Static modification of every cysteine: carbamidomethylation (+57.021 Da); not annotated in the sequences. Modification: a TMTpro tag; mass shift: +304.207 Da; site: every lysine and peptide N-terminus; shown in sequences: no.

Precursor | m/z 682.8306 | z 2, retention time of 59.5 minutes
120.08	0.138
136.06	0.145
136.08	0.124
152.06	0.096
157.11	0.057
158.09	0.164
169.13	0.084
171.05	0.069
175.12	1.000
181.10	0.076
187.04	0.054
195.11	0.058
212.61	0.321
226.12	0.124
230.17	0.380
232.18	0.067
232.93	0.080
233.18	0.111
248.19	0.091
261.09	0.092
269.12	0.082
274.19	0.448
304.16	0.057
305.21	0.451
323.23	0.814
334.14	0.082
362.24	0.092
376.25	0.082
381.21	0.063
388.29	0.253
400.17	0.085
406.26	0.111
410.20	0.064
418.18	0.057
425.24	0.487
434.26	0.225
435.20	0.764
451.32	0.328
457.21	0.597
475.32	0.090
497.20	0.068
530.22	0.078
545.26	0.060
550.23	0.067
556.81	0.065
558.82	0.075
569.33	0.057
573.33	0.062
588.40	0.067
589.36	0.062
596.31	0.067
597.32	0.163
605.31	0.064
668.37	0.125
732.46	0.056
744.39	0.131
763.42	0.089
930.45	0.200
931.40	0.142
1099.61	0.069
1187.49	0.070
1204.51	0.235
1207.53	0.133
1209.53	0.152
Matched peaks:
175.12  y1+ +R
304.16  y2+ +E
435.20  y3+ +M
550.23  y4+ +D
931.40  y7+ +YFA
434.26  b1+ +E
597.32  b2+ +Y
744.39  b3+ +F
930.45  b5+ +AD
157.11  y1-H2O+
158.09  y1-NH3+
418.18  y3-NH3+
406.26  a1+
569.33  a2+
334.14  FAD internal
497.20  YFAD internal
120.08  immonium F
136.08  immonium Y
305.21  whole tag
Ranking:
- EYFADMER, firm
Modifications: only the fixed ones; Molecular formula: C54[13C]7H90N12[15N]2O19S; Precursor error: +4.7 ppm; Cleavages seen: 7 of 7; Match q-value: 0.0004; Organism: Mus musculus; Precursor neutral mass: 1363.647 Da; Order taken from the database: none

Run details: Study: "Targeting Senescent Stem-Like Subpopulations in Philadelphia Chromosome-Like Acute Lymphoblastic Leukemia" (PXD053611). Sampled organism(s): Mus musculus. Cleavage enzyme: trypsin. Spectra from Q Exactive HF, fragmentation method HCD.